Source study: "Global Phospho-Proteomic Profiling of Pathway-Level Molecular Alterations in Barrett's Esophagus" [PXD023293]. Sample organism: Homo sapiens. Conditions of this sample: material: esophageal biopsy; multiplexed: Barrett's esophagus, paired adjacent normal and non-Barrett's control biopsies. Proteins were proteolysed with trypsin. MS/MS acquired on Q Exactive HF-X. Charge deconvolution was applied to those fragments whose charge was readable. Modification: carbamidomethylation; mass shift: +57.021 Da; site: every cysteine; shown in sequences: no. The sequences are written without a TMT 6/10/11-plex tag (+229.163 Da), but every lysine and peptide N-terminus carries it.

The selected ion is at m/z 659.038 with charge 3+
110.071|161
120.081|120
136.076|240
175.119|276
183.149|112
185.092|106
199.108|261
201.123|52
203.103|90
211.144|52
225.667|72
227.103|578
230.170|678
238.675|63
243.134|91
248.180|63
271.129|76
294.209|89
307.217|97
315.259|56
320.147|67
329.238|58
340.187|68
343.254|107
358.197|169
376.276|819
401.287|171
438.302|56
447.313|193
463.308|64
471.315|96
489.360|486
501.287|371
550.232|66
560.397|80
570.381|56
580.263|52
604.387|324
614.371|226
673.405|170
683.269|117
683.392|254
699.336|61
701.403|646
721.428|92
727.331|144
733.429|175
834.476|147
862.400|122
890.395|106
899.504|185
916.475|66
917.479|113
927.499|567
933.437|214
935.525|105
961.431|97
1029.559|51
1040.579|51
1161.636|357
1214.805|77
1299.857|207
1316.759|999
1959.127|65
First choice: VGDLSPEITTEDIK, very high, 99%
Mods: only the fixed ones
Calculated mass: 1974.0927 Da
Bond coverage: 11 of 13
Neutral mass: 1974.092 Da
Peptide ends: one end was not made by the enzyme
Fragment matches:
  230.170 whole tag
  329.238 b1
  340.187 int. PEI
  376.276 y1
  489.360 y2
  501.287 b3
  604.387 y3
  614.371 b4
  673.405 a5
  683.392 b5-H2O
  701.403 b5
  733.429 y4
  834.476 y5
  899.504 a7
  927.499 b7
  935.525 y6
  1040.579 b8